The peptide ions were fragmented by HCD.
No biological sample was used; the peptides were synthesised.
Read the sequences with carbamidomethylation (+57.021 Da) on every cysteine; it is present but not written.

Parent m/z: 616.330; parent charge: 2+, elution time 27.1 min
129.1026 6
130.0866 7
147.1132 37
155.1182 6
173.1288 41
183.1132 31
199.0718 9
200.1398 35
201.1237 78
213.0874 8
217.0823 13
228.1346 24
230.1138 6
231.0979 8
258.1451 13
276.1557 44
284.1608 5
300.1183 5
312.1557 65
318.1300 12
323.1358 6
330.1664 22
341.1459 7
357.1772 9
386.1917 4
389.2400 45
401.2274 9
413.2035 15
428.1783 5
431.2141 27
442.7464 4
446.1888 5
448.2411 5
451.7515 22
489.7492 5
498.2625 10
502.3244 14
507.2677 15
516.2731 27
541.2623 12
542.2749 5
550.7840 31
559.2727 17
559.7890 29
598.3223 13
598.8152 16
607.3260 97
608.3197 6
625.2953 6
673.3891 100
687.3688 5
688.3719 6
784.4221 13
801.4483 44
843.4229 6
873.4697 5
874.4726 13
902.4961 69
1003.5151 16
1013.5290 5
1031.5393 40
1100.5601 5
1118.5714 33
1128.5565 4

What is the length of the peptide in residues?
Residues: 11.

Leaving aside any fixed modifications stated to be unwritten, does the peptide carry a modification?
No, none to report.

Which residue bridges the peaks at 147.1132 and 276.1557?
Here the gap is 129.0425, a match for glutamate (E) with its residue mass of 129.0426.

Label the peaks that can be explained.
y1 +K at 147.1132, y2 +E at 276.1557, y3 +L at 389.2400, y4 +I at 502.3244, y6 +GN at 673.3891, y7 +Q at 801.4483, y7²⁺ at 401.2274, y8 +T at 902.4961, y8²⁺ at 451.7515, y9 +E at 1031.5393, y9²⁺ at 516.2731, y10 +S at 1118.5714, y10²⁺ at 559.7890, b2 +LS at 201.1237, b3 +E at 330.1664, b4 +T at 431.2141, b5 +Q at 559.2727, b8 +GNI at 843.4229, y1-H2O at 129.1026, y1-NH3 at 130.0866, y2-H2O at 258.1451, y7-NH3 at 784.4221, y8-H2O²⁺ at 442.7464, y9-H2O at 1013.5290, y9-H2O²⁺ at 507.2677, y10-H2O at 1100.5601, y10-H2O²⁺ at 550.7840, b2-H2O at 183.1132, b3-H2O at 312.1557, b4-H2O at 413.2035, b5-H2O at 541.2623, a2 at 173.1288, parent-H2O²⁺ at 607.3260, int. SE-H2O at 199.0718, int. NI-CO at 200.1398, int. ET-H2O at 213.0874, int. SE at 217.0823, int. NI at 228.1346, int. TQ at 230.1138, int. ET at 231.0979, int. SET-H2O at 300.1183, int. SET at 318.1300, int. SETQ at 446.1888

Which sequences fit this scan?
LSETQGNILEK
How sure: 0.99

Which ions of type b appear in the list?
b2, b3, b4, b5 and b8.

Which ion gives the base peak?
The peak at m/z 673.3891 belongs to y6, i.e. the last 6 residues (GNILEK), charge 1+.

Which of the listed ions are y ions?
y1, y2, y3, y4, y6, y7, y8, y9 and y10.